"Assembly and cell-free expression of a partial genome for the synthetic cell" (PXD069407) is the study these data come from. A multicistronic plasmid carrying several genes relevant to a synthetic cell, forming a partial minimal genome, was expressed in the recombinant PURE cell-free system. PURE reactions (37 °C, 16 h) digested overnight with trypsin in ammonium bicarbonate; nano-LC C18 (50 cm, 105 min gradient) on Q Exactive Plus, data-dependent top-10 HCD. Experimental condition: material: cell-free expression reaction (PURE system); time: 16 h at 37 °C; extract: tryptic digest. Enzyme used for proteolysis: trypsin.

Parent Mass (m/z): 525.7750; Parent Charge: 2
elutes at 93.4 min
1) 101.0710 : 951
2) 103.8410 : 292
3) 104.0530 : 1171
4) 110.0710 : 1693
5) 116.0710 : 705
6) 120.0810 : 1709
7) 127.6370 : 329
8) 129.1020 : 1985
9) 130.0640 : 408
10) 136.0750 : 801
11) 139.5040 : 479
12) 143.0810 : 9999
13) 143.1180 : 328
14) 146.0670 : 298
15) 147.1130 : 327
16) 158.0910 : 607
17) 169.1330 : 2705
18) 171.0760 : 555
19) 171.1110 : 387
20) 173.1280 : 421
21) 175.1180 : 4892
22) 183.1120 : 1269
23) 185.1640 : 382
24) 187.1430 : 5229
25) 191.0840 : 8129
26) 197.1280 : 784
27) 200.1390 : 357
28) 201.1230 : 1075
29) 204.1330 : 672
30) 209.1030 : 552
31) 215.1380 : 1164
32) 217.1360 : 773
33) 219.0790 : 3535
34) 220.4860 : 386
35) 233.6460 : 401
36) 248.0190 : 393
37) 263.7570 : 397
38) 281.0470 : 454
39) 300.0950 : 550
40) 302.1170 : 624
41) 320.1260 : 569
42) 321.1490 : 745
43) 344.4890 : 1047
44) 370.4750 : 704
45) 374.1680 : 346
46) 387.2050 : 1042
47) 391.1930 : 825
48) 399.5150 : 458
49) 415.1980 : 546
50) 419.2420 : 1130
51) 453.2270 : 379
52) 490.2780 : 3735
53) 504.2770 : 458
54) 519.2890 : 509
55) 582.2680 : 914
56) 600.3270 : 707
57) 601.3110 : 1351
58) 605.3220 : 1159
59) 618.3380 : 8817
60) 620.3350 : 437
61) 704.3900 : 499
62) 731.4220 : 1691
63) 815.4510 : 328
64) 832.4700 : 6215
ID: SMTIQAMLR (confidence 99%)
Mods: none; Formula: C43H79N13O13S2; Theoretical neutral mass: 1049.5362 Da; Precursor mass error: -0.7 ppm; Bonds covered: 6 of 8; Source protein: Glycerol-3-phosphate acyltransferase (plsB, P58130); Residues: 403-411; Peptide ends: one end was not made by the enzyme; Order taken from the database: S1-M2, M7-L8
Matched peaks:
618.3380	y5
191.0840	a2
832.4700	y7
187.1430	int(TI-CO)
175.1180	y1
490.2780	y4
219.0790	b2
731.4220	y6
601.3110	y5-NH3
104.0530	imm M
215.1380	int(TI)
419.2420	y3
101.0710	imm Q
197.1280	int(TI-H2O)
302.1170	b3-H2O
158.0910	y1-NH3
320.1260	b3
415.1980	b4-H2O
815.4510	y7-NH3